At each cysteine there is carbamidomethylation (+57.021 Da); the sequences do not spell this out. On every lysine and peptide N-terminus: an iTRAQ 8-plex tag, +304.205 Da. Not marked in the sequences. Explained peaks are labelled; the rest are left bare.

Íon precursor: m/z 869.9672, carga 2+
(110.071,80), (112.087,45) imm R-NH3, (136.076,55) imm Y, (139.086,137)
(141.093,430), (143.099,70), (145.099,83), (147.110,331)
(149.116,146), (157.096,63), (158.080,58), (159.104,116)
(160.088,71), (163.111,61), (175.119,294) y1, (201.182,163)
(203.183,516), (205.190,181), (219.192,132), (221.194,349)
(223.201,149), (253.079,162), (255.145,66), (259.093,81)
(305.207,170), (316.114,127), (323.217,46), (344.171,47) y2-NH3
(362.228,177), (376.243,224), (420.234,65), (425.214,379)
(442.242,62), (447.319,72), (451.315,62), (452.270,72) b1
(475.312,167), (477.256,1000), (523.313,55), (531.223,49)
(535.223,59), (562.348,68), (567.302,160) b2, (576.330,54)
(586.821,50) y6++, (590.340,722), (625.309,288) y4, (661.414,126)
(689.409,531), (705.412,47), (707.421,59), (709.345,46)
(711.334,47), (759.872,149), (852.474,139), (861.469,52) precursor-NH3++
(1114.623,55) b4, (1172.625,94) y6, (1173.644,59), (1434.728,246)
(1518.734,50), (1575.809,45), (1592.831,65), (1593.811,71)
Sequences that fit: {"FDKDTYWR": "30%"}
Observed mass: 1737.920 Da

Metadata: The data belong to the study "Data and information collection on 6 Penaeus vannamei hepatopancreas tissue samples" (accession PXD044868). This sample is of Penaeus vannamei origin. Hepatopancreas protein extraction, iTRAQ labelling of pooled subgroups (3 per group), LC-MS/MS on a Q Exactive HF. The sample: material: hepatopancreas; treatment: white spot syndrome virus infection; time: 12 h post infection. The protease here was trypsin. MS/MS acquired on Q Exactive HF.